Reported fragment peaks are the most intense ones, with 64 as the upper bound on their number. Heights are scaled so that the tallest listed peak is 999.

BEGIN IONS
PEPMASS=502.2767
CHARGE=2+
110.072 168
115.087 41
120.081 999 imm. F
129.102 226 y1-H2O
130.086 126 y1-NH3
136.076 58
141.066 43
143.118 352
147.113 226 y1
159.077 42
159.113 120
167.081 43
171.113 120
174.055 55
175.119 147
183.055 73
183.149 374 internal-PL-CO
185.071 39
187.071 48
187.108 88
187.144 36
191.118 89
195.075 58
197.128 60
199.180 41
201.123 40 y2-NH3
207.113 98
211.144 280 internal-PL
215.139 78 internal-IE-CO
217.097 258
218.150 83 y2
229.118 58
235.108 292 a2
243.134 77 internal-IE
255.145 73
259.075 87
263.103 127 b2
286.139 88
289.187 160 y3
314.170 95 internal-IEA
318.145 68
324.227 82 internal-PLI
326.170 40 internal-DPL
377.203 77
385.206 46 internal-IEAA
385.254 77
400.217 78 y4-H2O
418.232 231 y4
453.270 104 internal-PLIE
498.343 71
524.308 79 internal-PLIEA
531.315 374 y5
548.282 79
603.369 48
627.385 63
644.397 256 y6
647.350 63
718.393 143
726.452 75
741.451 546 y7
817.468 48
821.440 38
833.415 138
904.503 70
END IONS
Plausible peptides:
#1 FDPLIEAAK | 0.99
PTMs: none; Elemental formula: C47H74N10O14; Cleavages seen: 7 of 8; Order not shown by the fragments: F1-D2

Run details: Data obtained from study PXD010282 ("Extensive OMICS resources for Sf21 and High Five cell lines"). Species in the dataset: Spodoptera frugiperda and Trichoplusia ni. Sample conditions: strain: Sf21; material: cells; extract: tryptic peptides, high pH reversed-phase prefractionated; method: MaxQuant Andromeda peak list, HCD FTMS. Protein digestion was performed with trypsin. Fragments with a clear isotope pattern were recalculated as singly charged ions.